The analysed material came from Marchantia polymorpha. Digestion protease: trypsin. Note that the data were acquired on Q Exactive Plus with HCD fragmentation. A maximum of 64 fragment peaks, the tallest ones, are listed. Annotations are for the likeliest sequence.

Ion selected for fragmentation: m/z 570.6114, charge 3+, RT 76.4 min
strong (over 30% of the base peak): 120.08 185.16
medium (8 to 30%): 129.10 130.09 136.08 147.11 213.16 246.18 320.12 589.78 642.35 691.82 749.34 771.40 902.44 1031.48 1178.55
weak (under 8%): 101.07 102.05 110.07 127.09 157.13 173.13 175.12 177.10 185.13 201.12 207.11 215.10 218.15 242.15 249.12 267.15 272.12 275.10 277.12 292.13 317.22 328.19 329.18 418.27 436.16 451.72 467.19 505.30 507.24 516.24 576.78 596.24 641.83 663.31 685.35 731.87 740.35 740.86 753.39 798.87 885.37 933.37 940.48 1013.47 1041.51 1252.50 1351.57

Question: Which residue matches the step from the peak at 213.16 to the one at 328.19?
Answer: Delta = 115.03; match: aspartate (D) (residue mass 115.03).

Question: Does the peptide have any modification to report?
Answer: None.

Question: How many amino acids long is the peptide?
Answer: Residues: 15.

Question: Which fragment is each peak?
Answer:
- y1, 147.11
- y2, 246.18
- y3, 317.22
- y4, 418.27
- y5, 505.30
- y6, 642.35
- y7, 771.40
- y8, 902.44
- y8^2+, 451.72
- y9, 1031.48
- y9^2+, 516.24
- y10, 1178.55
- y10^2+, 589.78
- y11^2+, 663.31
- y12^2+, 691.82
- y13^2+, 749.34
- y14^2+, 798.87
- b2, 213.16
- b3, 328.19
- y1-H2O, 129.10
- y1-NH3, 130.09
- y4-NH3^2+, 201.12
- y7-H2O, 753.39
- y9-H2O, 1013.47
- y9-H2O^2+, 507.24
- a2, 185.16
- int. VD, 215.10
- int. FE-CO, 249.12
- int. VDG, 272.12
- int. FE, 277.12
- int. DGF, 320.12
- int. DGFF, 467.19
- imm. E, 102.05
- imm. H, 110.07
- imm. F, 120.08

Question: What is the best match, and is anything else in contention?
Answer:
  LVDGFFEMEHSTAVK (0.99)

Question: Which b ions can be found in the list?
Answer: b2 and b3.